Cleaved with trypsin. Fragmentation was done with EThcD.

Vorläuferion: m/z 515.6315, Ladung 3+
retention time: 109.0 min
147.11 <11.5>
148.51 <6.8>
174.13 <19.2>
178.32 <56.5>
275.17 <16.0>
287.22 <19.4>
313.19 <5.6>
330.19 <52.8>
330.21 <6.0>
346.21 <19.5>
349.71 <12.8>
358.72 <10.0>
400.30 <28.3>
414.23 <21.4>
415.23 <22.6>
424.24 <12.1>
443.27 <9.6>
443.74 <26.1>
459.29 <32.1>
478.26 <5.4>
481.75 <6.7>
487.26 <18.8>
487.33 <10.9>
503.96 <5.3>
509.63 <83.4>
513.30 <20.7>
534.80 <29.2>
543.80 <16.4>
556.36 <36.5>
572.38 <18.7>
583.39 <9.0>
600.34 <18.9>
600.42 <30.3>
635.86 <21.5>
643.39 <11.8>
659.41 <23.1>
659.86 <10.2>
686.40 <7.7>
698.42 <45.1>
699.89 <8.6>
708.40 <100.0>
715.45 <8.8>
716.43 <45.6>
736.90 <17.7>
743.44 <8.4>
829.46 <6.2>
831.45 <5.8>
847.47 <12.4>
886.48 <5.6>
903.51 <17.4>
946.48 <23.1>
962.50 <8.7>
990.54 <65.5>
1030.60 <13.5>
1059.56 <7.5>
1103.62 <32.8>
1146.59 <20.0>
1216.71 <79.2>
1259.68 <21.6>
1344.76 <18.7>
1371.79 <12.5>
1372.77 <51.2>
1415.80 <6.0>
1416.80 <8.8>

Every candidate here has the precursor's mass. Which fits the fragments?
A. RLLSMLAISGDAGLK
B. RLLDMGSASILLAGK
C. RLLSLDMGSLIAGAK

Answer: C
For the b, y, c and z ions, the match counts are 14 for A, 12 for B and 48 for C.

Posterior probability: 99%
Ion assignments:
147.11 → y1
275.17 → y3
346.21 → y4
459.29 → y5
572.38 → y6
659.41 → y7
330.21 → y7^2+
716.43 → y8
358.72 → y8^2+
847.47 → y9
424.24 → y9^2+
962.50 → y10
481.75 → y10^2+
330.19 → z4
443.27 → z5
556.36 → z6
643.39 → z7
831.45 → z9
946.48 → z10
1059.56 → z11
1146.59 → z12
1259.68 → z13
1372.77 → z14
583.39 → b5
698.42 → b6
349.71 → b6^2+
829.46 → b7
415.23 → b7^2+
886.48 → b8
443.74 → b8^2+
487.26 → b9^2+
543.80 → b10^2+
600.34 → b11^2+
635.86 → b12^2+
699.89 → b14^2+
174.13 → c1
287.22 → c2
400.30 → c3
487.33 → c4
600.42 → c5
715.45 → c6
903.51 → c8
990.54 → c9
1103.62 → c10
1216.71 → c11
1344.76 → c13
1415.80 → c14
708.40 → c14^2+
478.26 → b9-H2O^2+
534.80 → b10-H2O^2+
509.63 → precursor-H2O^3+
313.19 → int(IAGA)
1416.80 → c14 13C